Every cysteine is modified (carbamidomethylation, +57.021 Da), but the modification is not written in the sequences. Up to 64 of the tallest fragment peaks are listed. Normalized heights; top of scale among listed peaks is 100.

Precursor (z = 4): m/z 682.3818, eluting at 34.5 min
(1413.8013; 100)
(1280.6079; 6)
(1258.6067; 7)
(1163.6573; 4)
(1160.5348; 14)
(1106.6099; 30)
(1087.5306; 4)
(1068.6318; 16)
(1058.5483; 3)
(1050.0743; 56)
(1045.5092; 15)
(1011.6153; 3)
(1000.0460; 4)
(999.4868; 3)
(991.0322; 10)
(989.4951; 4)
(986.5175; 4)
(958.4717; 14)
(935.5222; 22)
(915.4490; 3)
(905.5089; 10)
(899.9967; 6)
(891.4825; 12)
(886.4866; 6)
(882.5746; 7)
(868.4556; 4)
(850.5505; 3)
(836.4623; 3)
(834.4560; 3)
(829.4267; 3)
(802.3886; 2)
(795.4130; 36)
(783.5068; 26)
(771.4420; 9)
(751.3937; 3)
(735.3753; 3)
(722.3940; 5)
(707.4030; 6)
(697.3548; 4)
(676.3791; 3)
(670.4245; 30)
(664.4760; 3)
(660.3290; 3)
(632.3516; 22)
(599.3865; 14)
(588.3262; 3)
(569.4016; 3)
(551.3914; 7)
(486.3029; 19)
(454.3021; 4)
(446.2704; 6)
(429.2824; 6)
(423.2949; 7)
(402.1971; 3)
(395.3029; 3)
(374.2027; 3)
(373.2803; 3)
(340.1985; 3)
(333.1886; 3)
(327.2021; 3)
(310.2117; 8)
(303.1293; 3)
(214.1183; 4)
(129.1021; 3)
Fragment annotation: y1-H2O = 129.1021, internal GGV = 214.1183, b4 = 303.1293, y7-NH3²⁺ = 327.2021, internal GPGK = 340.1985, a5 = 374.2027, b5 = 402.1971, y4 = 429.2824, y5 = 486.3029, y6 = 599.3865, y7 = 670.4245, y14²⁺ = 707.4030, y8 = 783.5068, y9 = 882.5746, y17-NH3²⁺ = 891.4825, y17²⁺ = 899.9967, y18²⁺ = 935.5222, y19-NH3²⁺ = 991.0322, y10 = 1011.6153, y20²⁺ = 1050.0743, y11 = 1068.6318, y21²⁺ = 1106.6099, y14 = 1413.8013
ID: STGGVILTQAQEKPTFGEVIALGPGKK
Chance of being right: 0.99
Elemental formula: C122H204N32O38 | Theoretical neutral mass: 2725.5014 Da | Precursor error: -1.2 ppm | Explained intensity: 60% | Bond coverage: 15 of 26 | Measured neutral mass: 2725.498 Da | Order not shown by the fragments: S1-G4, T8-Q9, Q11-K13, P14-F16, P24-K27

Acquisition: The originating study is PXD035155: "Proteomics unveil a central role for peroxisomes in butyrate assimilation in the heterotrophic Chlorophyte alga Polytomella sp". The material is from Polytomella sp. SAG 198.80. Sample details: strain: SAG 198.80; material: cells; medium: HBP medium with butyrate (1 gC/L); time: exponential growth phase. Proteolysis was carried out with trypsin. Measured on Q Exactive HF.